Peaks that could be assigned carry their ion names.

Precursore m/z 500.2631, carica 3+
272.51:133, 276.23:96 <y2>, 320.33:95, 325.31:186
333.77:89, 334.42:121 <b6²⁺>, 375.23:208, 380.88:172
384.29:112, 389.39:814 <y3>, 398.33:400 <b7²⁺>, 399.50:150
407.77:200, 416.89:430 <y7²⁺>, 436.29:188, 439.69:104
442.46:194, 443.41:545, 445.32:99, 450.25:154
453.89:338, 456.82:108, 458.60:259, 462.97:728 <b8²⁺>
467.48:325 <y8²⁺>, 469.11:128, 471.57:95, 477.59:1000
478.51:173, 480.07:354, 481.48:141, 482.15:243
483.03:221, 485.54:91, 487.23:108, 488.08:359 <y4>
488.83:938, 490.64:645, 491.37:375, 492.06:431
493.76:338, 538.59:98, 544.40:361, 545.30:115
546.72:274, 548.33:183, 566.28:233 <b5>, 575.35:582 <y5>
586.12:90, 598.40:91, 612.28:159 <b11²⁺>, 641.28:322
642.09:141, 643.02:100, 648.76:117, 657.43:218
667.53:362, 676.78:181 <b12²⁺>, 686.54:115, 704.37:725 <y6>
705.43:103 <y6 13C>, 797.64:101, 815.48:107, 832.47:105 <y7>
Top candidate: DVHTITQESVIEK
P(correct): 0.99
Close rivals: -
Modifications: none | Formula: C64H107N17O24 | Monoisotopic mass: 1497.7675 Da | Precursor error: -0.0 ppm | Share of listed intensity explained: 32% | Backbone bonds with an ion: 8 of 12 | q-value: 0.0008

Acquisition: The study's record names Bathymodiolus thermophilus and Bathymodiolus azoricus. Conditions of this sample: material: gill tissue. Proteolytic enzyme: trypsin. The fragment scans are low resolution (about ±0.5 m/z).